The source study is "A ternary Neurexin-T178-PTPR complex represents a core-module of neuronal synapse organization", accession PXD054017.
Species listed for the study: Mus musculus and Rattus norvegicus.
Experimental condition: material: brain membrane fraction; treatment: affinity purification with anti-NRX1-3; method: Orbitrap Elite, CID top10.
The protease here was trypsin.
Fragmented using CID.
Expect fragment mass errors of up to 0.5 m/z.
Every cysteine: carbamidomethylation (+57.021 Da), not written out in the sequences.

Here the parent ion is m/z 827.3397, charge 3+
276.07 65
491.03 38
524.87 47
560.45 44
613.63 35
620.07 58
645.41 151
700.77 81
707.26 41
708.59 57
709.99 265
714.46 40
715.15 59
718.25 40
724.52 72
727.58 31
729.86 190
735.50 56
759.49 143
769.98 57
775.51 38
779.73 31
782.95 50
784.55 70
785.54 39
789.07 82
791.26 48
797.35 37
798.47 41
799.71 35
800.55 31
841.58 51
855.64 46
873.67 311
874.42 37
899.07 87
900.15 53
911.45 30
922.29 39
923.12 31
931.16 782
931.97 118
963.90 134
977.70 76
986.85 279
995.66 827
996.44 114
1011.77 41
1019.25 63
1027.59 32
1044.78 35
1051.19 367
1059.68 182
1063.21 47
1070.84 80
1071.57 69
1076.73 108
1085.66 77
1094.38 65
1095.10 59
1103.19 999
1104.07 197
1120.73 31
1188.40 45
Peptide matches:
1) DCSQEDNNVEGLAHLM[Oxidation]M[Oxidation]GDQGK (0.99)
Formula: C96H154N30O41S3 | Cleavages seen: 11 of 21 | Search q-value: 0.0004
What each peak is:
| m/z | ion |
|---|---|
| 276.07 | b2 |
| 491.03 | b4 |
| 620.07 | b5 |
| 645.41 | y12++ |
| 700.77 | y13-H2O++ or y19-H2O+++ |
| 709.99 | y13++ |
| 718.25 | b6-NH3 |
| 729.86 | y20-H2O+++ |
| 759.49 | y14++ |
| 789.07 | y21+++ |
| 798.47 | y7 |
| 873.67 | y16++ |
| 911.45 | y8 |
| 931.16 | y17++ |
| 986.85 | y18-H2O++ or y18-NH3++ |
| 995.66 | y18++ |
| 1059.68 | y19++ |
| 1103.19 | y20++ |